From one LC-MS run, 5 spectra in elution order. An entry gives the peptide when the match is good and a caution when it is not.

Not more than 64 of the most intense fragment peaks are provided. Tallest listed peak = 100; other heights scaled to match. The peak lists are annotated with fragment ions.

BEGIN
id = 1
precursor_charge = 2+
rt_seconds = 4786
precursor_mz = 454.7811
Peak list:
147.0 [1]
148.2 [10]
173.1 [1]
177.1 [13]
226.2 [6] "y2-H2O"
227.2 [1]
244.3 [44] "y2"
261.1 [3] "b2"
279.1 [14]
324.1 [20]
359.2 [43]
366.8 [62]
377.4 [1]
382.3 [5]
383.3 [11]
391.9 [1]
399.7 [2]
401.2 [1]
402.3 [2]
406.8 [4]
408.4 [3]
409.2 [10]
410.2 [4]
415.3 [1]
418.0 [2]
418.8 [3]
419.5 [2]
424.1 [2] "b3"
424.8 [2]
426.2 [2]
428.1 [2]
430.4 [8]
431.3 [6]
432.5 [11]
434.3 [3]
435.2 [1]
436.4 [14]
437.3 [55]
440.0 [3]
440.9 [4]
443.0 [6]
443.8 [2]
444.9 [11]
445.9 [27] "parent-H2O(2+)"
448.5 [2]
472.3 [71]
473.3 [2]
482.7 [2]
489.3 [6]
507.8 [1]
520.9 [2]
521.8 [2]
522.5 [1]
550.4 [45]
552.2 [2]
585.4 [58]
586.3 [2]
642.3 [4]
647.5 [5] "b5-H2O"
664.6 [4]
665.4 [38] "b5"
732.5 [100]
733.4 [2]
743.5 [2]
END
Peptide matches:
#1 FIYKLPK (0.30)
Observed mass: 907.548 Da

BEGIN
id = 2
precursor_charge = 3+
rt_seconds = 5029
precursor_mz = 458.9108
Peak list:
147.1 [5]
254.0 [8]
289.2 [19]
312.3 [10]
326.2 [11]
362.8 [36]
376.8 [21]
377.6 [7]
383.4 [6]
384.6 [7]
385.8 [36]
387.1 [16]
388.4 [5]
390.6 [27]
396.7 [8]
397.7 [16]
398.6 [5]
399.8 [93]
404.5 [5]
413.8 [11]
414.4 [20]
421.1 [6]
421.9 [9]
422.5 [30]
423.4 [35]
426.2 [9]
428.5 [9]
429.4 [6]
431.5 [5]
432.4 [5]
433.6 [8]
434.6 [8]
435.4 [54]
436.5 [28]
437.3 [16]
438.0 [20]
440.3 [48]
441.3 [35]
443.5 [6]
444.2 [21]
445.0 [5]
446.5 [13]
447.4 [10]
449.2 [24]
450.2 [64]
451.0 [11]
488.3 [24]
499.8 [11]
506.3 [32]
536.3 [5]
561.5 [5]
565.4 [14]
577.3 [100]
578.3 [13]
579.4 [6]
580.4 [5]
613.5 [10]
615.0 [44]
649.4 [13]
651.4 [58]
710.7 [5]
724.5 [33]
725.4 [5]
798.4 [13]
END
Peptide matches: no peptide assigned
Observed mass: 1373.711 Da

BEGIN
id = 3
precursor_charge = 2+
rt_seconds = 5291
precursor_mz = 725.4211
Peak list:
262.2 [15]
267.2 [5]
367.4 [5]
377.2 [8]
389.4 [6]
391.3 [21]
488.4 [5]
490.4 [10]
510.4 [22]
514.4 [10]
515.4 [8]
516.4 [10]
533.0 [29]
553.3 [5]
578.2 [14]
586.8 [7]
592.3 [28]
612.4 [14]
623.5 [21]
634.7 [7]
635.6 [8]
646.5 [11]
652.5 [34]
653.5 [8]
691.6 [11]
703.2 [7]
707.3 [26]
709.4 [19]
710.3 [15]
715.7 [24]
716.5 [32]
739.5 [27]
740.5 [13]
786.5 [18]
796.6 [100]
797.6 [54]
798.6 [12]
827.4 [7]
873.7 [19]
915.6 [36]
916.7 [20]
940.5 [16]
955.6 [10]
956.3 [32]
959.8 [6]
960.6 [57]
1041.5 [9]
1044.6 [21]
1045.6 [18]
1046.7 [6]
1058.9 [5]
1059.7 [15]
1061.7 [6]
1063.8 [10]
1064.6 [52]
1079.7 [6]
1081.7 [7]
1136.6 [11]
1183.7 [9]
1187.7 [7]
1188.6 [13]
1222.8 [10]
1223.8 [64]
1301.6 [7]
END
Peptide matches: no confident match
Observed mass: 1448.828 Da

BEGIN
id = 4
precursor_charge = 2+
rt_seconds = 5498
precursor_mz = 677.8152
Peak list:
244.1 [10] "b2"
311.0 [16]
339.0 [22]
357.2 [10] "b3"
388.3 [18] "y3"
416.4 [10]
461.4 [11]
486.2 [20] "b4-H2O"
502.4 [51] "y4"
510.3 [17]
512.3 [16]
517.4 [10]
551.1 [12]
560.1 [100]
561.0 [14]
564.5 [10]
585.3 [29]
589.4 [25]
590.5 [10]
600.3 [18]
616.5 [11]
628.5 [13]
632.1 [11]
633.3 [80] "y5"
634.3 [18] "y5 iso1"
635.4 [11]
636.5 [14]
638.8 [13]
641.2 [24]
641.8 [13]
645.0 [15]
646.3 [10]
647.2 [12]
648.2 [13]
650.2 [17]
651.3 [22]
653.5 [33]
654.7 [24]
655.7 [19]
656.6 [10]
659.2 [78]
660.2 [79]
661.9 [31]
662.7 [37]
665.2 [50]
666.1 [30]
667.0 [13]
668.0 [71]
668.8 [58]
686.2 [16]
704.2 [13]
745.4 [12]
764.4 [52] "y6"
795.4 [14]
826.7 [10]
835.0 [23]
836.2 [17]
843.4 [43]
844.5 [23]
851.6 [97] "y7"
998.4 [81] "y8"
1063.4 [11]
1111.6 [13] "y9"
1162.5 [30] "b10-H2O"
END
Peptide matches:
#1 ENIFSMMNNVR (0.99)
Chemical formula: C56H91N17O18S2
Precursor error: -0.8 ppm
Intensity explained: 28%
Observed mass: 1353.616 Da
Stretches of unproven order: E1-N2, N9-R11

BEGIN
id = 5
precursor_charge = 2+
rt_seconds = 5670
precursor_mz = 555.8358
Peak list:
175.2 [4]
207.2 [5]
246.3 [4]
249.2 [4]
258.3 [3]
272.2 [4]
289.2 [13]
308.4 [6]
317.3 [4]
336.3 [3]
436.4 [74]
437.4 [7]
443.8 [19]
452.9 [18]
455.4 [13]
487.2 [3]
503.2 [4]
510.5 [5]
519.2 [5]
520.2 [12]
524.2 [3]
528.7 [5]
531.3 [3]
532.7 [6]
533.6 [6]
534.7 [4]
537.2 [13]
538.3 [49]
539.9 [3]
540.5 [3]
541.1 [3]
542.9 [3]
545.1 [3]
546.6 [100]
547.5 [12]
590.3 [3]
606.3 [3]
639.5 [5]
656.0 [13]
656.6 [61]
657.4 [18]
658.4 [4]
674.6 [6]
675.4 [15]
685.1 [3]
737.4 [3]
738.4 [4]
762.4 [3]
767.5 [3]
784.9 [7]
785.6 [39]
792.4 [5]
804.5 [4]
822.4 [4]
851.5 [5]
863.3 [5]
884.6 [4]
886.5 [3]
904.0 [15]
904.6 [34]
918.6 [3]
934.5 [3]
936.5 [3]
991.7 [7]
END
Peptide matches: unknown
Observed mass: 1109.657 Da

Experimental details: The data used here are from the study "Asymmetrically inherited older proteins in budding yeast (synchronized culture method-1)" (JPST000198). Species of origin: Saccharomyces cerevisiae. Experimental condition: material: daughter cells; treatment: alpha-factor synchronization; time: one cell cycle after G1 release; fraction: fraction 11. Proteolysis: trypsin. The peptides were measured on LTQ Orbitrap. Low-resolution MS/MS; allow 0.5 m/z on fragment masses.